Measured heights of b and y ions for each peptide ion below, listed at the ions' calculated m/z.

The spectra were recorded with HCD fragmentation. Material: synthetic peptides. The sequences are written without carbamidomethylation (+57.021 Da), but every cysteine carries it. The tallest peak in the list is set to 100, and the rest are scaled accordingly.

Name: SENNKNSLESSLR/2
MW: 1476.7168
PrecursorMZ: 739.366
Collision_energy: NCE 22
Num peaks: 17
175.119 12 y1
217.082 7 b2
375.235 11 y3
445.168 17 b4
462.267 37 y4
573.263 21 b5
574.307 13 y10++
591.310 15 y5
631.328 100 y11++
687.306 18 b6
704.394 6 y6
791.426 37 y7
887.422 7 b8
905.469 77 y8
1016.464 21 b9
1033.564 19 y9
1303.612 9 b12

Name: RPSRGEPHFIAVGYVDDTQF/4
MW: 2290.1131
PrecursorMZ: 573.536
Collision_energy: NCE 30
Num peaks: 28
166.086 34 y1
294.145 8 y2
306.495 3 b8+++
342.183 5 b6++
355.518 12 b9+++
390.709 1 b7++
393.212 16 b10+++
395.193 1 y3
416.891 32 b11+++
449.914 6 b12+++
459.239 23 b8++
468.921 38 b13+++
523.276 10 b14+++
532.773 22 b9++
554.316 1 b5
556.299 2 b15+++
589.315 18 b10++
594.641 13 b16+++
624.833 38 b11++
632.983 11 b17+++
666.666 6 b18+++
674.368 28 b12++
683.358 2 b6
702.878 100 b13++
784.410 80 b14++
833.944 16 b15++
891.458 9 b16++
948.971 11 b17++

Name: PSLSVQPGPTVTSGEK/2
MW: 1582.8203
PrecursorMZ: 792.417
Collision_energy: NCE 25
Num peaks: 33
147.113 1 y1
185.092 4 b2
276.155 1 y2
298.176 7 b3
333.177 1 y3
385.208 10 b4
420.209 2 y4
484.277 10 b5
486.753 1 y10++
521.257 5 y5
550.783 1 y11++
612.335 35 b6
620.325 1 y6
643.833 1 y13++
700.375 3 y14++
709.388 1 b7
721.373 1 y7
743.891 1 y15++
766.409 1 b8
818.425 4 y8
875.447 6 y9
964.510 1 b10
972.500 100 y10
1063.578 2 b11
1100.558 17 y11
1164.626 1 b12
1199.627 7 y12
1251.658 1 b13
1286.659 9 y13
1308.679 1 b14
1399.743 2 y14
1437.722 1 b15
1486.775 1 y15

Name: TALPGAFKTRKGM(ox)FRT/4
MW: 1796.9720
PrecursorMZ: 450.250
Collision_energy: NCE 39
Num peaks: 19
120.066 15 y1
173.092 97 b2
276.167 16 y2
286.176 3 b3
423.235 11 y3
429.905 6 y10+++
444.253 5 b9++
453.584 4 y11+++
456.248 7 y7++
472.591 12 y12+++
504.942 41 y13+++
506.771 15 y8++
570.819 27 y9++
644.353 30 y10++
658.356 18 b7
679.872 21 y11++
708.382 100 y12++
755.387 4 y6
756.909 20 y13++

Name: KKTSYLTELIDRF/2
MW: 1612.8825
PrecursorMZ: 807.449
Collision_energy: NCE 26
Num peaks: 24
166.086 2 y1
257.197 54 b2
322.187 31 y2
358.245 13 b3
437.214 8 y3
445.277 10 b4
550.298 14 y4
608.340 20 b5
663.382 17 y5
721.424 23 b6
724.909 26 b12++
743.401 100 y12++
792.425 15 y6
822.472 6 b7
893.473 44 y7
951.515 9 b8
1006.557 32 y8
1064.599 7 b9
1169.620 17 y9
1177.683 3 b10
1256.652 27 y10
1292.710 10 b11
1357.700 64 y11
1485.795 7 y12

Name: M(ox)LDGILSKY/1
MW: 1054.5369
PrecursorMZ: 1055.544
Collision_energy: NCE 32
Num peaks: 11
261.127 49 b2
310.176 42 y2
376.154 32 b3
397.208 41 y3
433.175 100 b4
510.292 48 y4
546.259 40 b5
659.343 7 b6
680.398 23 y6
795.425 12 y7
874.470 6 b8

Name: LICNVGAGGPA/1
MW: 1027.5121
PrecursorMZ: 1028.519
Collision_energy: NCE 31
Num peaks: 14
187.108 100 y2
227.175 27 b2
244.129 21 y3
301.151 33 y4
372.188 13 y5
387.206 63 b3
429.209 39 y6
501.249 43 b4
528.278 46 y7
600.317 81 b5
642.321 14 y8
657.339 10 b6
728.376 21 b7
842.419 15 b9

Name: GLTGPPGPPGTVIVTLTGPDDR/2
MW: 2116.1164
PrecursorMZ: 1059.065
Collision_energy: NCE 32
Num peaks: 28
171.113 3 b2
175.119 8 y1
272.160 2 b3
290.146 17 y2
329.182 3 b4
426.235 4 b5
502.226 4 y4
523.287 2 b6
559.247 12 y5
580.309 7 b7
660.295 14 y6
677.362 2 b8
769.415 33 y15++
773.379 7 y7
846.452 10 y17++
874.427 17 y8
894.978 100 y18++
923.489 19 y19++
973.495 11 y9
1031.552 3 b12
1086.579 12 y10
1185.647 6 y11
1286.695 4 y12
1343.717 5 y13
1440.769 18 y14
1537.822 25 y15
1594.844 12 y16
1691.896 28 y17

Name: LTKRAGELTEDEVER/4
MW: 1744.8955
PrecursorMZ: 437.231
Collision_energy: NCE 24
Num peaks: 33
152.584 1 y2++
167.117 1 b4+++
175.119 22 y1
202.119 15 y3++
215.139 8 b2
266.640 2 y4++
304.162 100 y2
314.200 1 b6++
324.153 6 y5++
324.194 2 b9+++
367.208 1 b10+++
378.722 8 b7++
388.675 1 y6++
403.230 99 y3
405.551 2 b11+++
435.264 25 b8++
448.565 1 b12+++
485.788 40 b9++
499.335 1 b4
511.262 1 y13+++
532.273 25 y4
550.309 38 b10++
570.372 1 b5
607.822 88 b11++
627.394 1 b6
647.299 20 y5
672.344 33 b12++
756.436 5 b7
776.342 2 y6
869.520 3 b8
970.568 1 b9
1099.611 1 b10
1214.638 1 b11

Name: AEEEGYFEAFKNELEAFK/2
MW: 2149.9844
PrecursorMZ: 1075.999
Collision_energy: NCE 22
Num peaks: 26
147.113 18 y1
294.181 43 y2
365.218 60 y3
459.172 16 b4
494.261 32 y4
607.345 21 y5
679.257 37 b6
826.325 21 b7
846.917 100 y14++
850.430 49 y7
893.894 23 b15++
911.438 58 y15++
929.413 72 b16++
955.368 29 b8
975.960 98 y16++
978.525 29 y8
1002.947 54 b17++
1026.405 39 b9
1125.594 49 y9
1173.474 36 b10
1196.631 50 y10
1325.674 48 y11
1472.742 59 y12
1544.654 22 b13
1786.781 36 b15
1857.818 22 b16

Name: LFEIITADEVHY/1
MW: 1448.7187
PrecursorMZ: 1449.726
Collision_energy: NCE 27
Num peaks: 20
261.160 7 b2
319.140 68 y2
390.202 39 b3
418.208 23 y3
503.286 53 b4
547.251 35 y4
616.370 33 b5
662.278 46 y5
717.418 18 b6
733.315 40 y6
788.455 13 b7
834.363 66 y7
903.482 26 b8
947.447 24 y8
1032.525 62 b9
1060.531 19 y9
1131.593 42 b10
1189.573 9 y10
1268.652 100 b11
1336.642 2 y11

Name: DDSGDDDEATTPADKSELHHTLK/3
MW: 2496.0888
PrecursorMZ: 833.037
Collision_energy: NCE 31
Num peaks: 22
147.113 18 y1
231.061 75 b2
260.197 15 y2
318.093 18 b3
361.245 17 y3
375.115 21 b4
490.142 19 b5
498.303 20 y4
604.325 8 y10++
688.370 100 y12++
738.894 30 y13++
789.418 41 y14++
824.936 76 y15++
889.458 40 y16++
946.971 31 y17++
964.521 15 y8
1004.485 44 y18++
1061.998 33 y19++
1090.509 38 y20++
1119.457 9 b21++
1134.025 37 y21++
1375.733 31 y12

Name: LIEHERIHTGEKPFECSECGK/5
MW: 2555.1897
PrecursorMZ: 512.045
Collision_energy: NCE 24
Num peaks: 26
147.113 12 y1
204.134 19 y2
227.175 94 b2
290.623 8 y5++
343.526 11 b8+++
364.165 100 y3
370.639 30 y6++
377.209 20 b9+++
389.714 6 b6++
396.216 7 b10+++
439.230 5 b11+++
493.208 55 y4
510.218 41 y13+++
514.785 60 b8++
557.221 7 y9++
580.240 97 y5
606.316 64 b15+++
621.268 9 y10++
622.320 19 b5
658.341 13 b11++
659.660 38 b16+++
688.670 35 b17+++
714.300 23 y12++
731.685 24 b18+++
740.270 35 y6
764.824 16 y13++